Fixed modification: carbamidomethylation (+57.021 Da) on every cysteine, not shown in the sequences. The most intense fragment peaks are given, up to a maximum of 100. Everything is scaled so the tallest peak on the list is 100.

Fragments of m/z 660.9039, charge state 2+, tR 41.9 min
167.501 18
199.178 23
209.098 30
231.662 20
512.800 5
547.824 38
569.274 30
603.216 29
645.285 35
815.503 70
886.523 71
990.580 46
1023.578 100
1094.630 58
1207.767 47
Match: LIAHAGSLINLAK (confidence 90%)
Molecular formula: C60H105N17O16 | Precursor error: +0.5 ppm | Measured neutral mass: 1319.793 Da
Matched peaks: 199.178 -> a2; 547.824 -> y11++; 815.503 -> y8; 886.523 -> y9; 990.580 -> b10; 1023.578 -> y10; 1094.630 -> y11

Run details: Sample organism: Drosophila melanogaster. Affinity purification coupled to mass spectrometry was used to identify proteins associated with four Polycomb Response Element DNA-binding factors (Combgap, Psq, Zeste and Adf1) in Drosophila. Nuclear extracts from S2 cells were immunoprecipitated with polyclonal antibodies against each factor or with non-immune rabbit IgG as a control, each in triplicate. Sample details: strain: S2 cells; material: nuclear extract; extract: immunoprecipitation eluate. Digestion protease: trypsin. Which instrument? Orbitrap Fusion Lumos.